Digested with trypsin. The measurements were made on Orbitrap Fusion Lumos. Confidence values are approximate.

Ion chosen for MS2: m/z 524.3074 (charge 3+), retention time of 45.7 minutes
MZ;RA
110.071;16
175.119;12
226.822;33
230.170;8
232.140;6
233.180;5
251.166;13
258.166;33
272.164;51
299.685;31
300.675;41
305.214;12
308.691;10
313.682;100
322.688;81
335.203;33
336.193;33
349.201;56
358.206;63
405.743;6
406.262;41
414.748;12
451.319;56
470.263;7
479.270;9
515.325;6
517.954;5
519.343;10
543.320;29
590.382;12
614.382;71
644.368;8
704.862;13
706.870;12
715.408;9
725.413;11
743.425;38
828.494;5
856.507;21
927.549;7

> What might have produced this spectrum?
(+304.21)-THTALEYK(+304.21) [0.99]

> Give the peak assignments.
y_1 451.32; y_2 614.38; y_3 743.43; y_4 856.51; y_5 927.55; b_1 406.26; b_2 543.32; b_2^2 272.16; b_3 644.37; b_3^2 322.69; b_4 715.41; b_4^2 358.21; b_5 828.49; b_5^2 414.75; b_6^2 479.27; y_3-H2O 725.41; b_3-H2O^2 313.68; b_4-H2O^2 349.20; b_5-H2O^2 405.74; b_6-H2O^2 470.26; a_2 515.33; imm(H) 110.07; intact tag 305.21

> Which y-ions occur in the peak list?
y1, y2, y3, y4 and y5.